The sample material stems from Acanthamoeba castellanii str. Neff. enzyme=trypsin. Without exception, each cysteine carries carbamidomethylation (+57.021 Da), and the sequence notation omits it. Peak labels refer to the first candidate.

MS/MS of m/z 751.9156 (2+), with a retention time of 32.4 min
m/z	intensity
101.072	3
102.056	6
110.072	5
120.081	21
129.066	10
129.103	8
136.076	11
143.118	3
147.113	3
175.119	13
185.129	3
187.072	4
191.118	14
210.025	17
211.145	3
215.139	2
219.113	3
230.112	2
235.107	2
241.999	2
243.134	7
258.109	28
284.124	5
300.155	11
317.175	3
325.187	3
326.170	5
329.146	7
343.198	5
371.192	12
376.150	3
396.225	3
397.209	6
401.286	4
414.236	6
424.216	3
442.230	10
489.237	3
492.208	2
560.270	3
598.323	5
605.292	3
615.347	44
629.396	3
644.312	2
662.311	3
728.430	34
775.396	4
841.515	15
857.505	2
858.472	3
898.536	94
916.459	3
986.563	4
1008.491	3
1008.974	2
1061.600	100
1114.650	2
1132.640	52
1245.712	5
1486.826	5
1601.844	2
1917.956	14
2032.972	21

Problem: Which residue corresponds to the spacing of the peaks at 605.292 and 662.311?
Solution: For a gap of 57.019, the match is glycine (G), with residue mass 57.021.

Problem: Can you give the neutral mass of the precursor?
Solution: First m/z − 1.00728, then × 2: 1501.817 Da.

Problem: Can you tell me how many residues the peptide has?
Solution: A total of 14 residues.

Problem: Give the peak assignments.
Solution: a(2) (101.072), Imm-E (102.056), b(2) (129.066), Imm-Y (136.076), y(1) (175.119), internal LA (185.129), internal GE (187.072), internal IP (211.145), internal TL (215.139), a(3) (230.112), internal AY (235.107), internal EL (243.134), b(3) (258.109), internal GEL (300.155), a(4) (343.198), b(4) (371.192), a(5) (414.236), b(5)-H2O (424.216), b(5) (442.230), y(5)-NH3 (598.323), b(6) (605.292), y(5) (615.347), b(7) (662.311), y(6) (728.430), b(8) (775.396), y(7) (841.515), y(8) (898.536), y(9) (1061.600), y(10) (1132.640), y(11) (1245.712)

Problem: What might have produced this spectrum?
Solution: AGELAYGIIPTLER
How sure: 99%

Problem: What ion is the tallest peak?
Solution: The peak at m/z 1061.600 comes from y(9), that is, the last 9 residues (YGIIPTLER), charge 1+.